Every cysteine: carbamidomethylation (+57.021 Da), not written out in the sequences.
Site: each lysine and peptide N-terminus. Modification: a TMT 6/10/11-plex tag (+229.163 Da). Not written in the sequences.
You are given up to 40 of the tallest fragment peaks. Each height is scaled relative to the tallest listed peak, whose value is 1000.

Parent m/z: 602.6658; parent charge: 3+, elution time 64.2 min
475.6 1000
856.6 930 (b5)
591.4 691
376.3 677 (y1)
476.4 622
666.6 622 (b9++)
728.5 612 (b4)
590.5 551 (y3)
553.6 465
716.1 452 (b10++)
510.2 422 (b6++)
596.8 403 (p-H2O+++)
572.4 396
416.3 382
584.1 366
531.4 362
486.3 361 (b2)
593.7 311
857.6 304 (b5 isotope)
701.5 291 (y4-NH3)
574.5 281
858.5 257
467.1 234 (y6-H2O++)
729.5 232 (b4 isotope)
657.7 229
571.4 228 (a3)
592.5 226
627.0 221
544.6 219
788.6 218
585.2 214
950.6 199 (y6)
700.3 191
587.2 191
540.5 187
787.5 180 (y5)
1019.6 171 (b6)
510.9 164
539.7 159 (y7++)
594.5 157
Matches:
  QQIEQYS[Dehydrated]QDVK | uncertain, 60%
  QQIEQYSQD[Dehydrated]VK | outside chance, 30%
Localization is not certain.
Neutral mass: 1804.976 Da

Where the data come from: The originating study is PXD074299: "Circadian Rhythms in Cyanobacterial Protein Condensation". Sample from Synechococcus elongatus PCC 7942 = FACHB-805. Recorded for this sample: strain: PCC 7942; time: dawn; extract: insoluble pellet fraction. Digestion enzyme: trypsin. The peptide ions were fragmented by CID; the mass spectrometer was Orbitrap Fusion Lumos. Fragment masses are of low resolution, good to about 0.5 m/z.